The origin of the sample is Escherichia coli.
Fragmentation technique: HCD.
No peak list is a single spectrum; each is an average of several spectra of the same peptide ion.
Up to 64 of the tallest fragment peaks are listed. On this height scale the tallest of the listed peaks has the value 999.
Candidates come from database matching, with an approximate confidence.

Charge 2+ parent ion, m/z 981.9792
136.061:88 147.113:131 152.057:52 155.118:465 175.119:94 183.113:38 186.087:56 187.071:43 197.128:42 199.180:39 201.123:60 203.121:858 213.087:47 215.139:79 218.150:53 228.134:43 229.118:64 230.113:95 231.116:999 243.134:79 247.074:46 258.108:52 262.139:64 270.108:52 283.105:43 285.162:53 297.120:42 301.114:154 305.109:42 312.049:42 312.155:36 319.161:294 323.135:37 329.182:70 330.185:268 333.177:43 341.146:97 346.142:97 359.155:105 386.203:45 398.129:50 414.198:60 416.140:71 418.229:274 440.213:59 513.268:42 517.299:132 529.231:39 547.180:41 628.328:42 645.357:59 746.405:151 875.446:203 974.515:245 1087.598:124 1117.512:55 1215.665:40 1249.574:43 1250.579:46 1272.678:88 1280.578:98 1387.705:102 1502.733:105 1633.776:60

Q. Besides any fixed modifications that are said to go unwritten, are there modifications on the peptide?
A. The answer is yes: deamidation on N6.

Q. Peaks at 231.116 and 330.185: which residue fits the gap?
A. Delta = 99.069; match: valine (V) (residue mass 99.068).

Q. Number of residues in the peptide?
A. It contains 18 residues.

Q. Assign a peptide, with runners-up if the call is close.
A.
#1 VMVMDN(deam)GQIVETQVVGDK - 0.99

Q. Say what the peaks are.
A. 147.113 y1; 262.139 y2; 319.161 y3; 418.229 y4; 517.299 y5; 645.357 y6; 746.405 y7; 875.446 y8; 974.515 y9; 1087.598 y10; 1215.665 y11; 1272.678 y12; 1387.705 y13; 1502.733 y14; 1633.776 y15; 231.116 b2; 330.185 b3; 628.328 y6-NH3; 203.121 a2; 186.087 GQ internal; 201.123 VE-CO internal; 228.134 QV internal; 229.118 VE internal; 230.113 TQ internal; 247.074 MD internal; 301.114 N(deam)GQ internal; 329.182 TQV internal; 341.146 ETQ-H2O internal; 346.142 VMD internal; 359.155 ETQ internal; 414.198 N(deam)GQI internal; 416.140 DN(deam)GQ internal